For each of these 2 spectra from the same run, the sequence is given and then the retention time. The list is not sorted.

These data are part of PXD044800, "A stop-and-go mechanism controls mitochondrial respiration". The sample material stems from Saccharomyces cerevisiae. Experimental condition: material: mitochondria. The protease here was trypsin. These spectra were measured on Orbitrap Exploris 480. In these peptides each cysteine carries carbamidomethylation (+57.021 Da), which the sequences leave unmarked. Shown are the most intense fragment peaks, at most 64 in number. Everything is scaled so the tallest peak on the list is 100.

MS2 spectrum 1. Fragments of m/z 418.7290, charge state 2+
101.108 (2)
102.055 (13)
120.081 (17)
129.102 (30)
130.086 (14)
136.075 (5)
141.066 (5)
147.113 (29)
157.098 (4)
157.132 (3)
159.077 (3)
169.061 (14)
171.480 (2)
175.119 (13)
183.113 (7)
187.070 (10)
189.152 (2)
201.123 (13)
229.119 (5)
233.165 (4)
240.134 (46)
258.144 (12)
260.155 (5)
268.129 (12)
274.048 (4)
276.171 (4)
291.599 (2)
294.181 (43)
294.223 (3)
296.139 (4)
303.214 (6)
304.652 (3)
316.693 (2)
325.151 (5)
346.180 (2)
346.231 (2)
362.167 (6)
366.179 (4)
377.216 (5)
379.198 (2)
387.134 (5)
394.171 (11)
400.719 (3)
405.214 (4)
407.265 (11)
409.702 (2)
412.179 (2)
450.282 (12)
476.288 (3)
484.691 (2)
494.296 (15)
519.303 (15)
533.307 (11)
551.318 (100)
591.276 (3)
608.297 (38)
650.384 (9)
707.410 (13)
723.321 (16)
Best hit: EGVGSLFK
Confidence in the match: very high
Other contenders: -
Identified fragments:
- y1, 147.113
- y2, 294.181
- y3, 407.265
- y4, 494.296
- y5, 551.318
- y6, 650.384
- y7, 707.410
- b2, 187.070
- y1-H2O, 129.102
- y1-NH3, 130.086
- y2-H2O, 276.171
- y4-H2O, 476.288
- y5-H2O, 533.307
- y6-H2O++, 316.693
- b2-H2O, 169.061
- b3-H2O, 268.129
- b4-H2O, 325.151
- b5-H2O, 412.179
- a1, 102.055
- a2, 159.077
- a3, 258.144
- internal-GV, 157.098
- internal-SL-H2O, 183.113
- internal-SL, 201.123
- internal-GSLF, 405.214
- imm(K), 101.108
- imm(F), 120.081
Retention time: 86.2 min

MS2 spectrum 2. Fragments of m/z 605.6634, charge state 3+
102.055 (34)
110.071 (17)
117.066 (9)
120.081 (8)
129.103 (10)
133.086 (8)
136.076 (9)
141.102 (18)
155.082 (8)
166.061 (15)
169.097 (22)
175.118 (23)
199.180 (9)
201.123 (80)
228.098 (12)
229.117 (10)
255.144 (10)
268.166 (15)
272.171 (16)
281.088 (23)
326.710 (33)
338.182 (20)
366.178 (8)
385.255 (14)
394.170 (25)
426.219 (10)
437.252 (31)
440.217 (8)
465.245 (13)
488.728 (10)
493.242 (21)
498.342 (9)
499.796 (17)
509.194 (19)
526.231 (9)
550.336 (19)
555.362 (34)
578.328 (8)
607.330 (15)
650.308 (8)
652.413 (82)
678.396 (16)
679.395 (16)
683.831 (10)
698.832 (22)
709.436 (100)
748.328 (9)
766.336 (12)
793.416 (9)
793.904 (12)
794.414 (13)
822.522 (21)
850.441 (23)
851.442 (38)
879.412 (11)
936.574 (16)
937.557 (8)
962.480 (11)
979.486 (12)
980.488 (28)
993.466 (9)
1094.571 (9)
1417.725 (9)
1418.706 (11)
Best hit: [Formyl]-HDLDKEINLGPGILPR
Confidence in the match: high
Other contenders: -
Identified fragments:
- y1, 175.118
- y2, 272.171
- y3, 385.255
- y4, 498.342
- y5, 555.362
- y6, 652.413
- y6++, 326.710
- y7, 709.436
- y8, 822.522
- y9, 936.574
- b1, 166.061
- b2, 281.088
- b3, 394.170
- b4, 509.194
- b6, 766.336
- b7, 879.412
- b7++, 440.217
- b8, 993.466
- y2-NH3, 255.144
- b6-H2O, 748.328
- b8-NH3++, 488.728
- a3, 366.178
- internal-GP, 155.082
- internal-DL-CO, 201.123
- internal-DL, 229.117
- internal-LGP, 268.166
- imm(E), 102.055
- imm(H), 110.071
Retention time: 112.2 min